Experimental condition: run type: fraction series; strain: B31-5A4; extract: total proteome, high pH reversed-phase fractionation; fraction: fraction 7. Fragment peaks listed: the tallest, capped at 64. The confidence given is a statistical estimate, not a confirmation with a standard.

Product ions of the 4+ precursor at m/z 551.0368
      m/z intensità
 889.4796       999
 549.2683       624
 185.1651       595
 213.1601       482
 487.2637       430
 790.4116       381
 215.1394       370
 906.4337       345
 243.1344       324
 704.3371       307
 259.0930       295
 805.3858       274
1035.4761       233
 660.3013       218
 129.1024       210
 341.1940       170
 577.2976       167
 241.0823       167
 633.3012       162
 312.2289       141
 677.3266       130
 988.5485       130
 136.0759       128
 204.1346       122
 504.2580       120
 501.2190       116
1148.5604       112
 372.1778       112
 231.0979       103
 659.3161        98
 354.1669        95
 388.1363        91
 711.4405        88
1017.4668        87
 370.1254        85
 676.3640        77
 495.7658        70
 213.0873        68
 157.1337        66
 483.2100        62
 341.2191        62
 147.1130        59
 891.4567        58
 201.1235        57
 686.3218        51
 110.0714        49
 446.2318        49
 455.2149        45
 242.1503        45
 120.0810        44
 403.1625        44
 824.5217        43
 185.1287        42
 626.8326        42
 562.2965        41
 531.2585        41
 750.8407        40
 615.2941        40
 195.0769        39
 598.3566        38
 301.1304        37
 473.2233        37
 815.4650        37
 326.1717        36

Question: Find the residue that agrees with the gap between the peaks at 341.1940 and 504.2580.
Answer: The interval measures 163.0640 and matches tyrosine (Y), residue mass 163.0633.

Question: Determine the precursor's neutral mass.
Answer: 2200.118 Da [(m/z − 1.00728) × 4].

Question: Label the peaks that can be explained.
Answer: 147.1130 [y1]; 204.1346 [y2]; 341.1940 [y3]; 504.2580 [y4]; 633.3012 [y5]; 704.3371 [y6]; 805.3858 [y7]; 906.4337 [y8]; 1035.4761 [y9]; 1148.5604 [y10]; 129.1024 [y1-H2O]; 615.2941 [y5-H2O]; 686.3218 [y6-H2O]; 1017.4668 [y9-H2O]; 354.1669 [internal-IEE-H2O]; 370.1254 [internal-EEE-H2O]; 372.1778 [internal-IEE]; 388.1363 [internal-EEE]; 473.2233 [internal-ELET]; 501.2190 [internal-IEEE]; 110.0714 [immonium H]; 136.0759 [immonium Y]

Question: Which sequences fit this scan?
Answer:
  (+42.01)-QLIRIEEELETTAEYHGK | fairly high, 90%

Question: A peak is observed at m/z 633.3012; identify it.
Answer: m/z 633.3012 corresponds to y5, i.e. the last 5 residues (EYHGK), charge 1+.